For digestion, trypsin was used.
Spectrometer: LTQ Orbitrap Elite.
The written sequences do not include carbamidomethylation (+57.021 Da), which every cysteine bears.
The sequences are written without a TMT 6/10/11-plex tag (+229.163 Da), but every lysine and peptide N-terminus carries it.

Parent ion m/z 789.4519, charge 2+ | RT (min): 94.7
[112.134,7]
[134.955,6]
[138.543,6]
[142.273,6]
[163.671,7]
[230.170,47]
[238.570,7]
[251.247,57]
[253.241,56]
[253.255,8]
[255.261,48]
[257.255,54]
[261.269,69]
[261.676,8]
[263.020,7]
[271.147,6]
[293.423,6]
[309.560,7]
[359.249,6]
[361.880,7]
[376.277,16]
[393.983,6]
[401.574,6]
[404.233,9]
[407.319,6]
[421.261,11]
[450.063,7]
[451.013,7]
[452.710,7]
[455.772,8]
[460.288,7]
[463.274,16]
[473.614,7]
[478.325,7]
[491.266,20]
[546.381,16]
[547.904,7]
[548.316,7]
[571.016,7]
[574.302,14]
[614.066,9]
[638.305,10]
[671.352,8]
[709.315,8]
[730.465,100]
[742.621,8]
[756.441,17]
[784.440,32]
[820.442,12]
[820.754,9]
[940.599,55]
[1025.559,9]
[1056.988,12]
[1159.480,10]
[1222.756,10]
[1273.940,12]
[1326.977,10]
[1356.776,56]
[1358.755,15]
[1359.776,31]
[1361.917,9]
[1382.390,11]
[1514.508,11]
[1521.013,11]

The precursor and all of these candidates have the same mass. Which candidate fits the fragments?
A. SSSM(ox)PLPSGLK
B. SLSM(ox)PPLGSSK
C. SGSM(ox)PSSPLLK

Option: A; peptide: SSSM(ox)PLPSGLK. Count of matched b and y ions: 7 for A, 1 for B and 1 for C.

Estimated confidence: almost certain, 99%
Marked peaks: 230.17 tag ion; 359.25 y1-NH3; 376.28 y1; 404.23 b2; 463.27 a3; 491.27 b3; 546.38 y3; 574.30 b4-CH4SO; 638.31 b4; 671.35 b5-CH4SO; 730.47 y5; 784.44 b6-CH4SO; 940.60 y7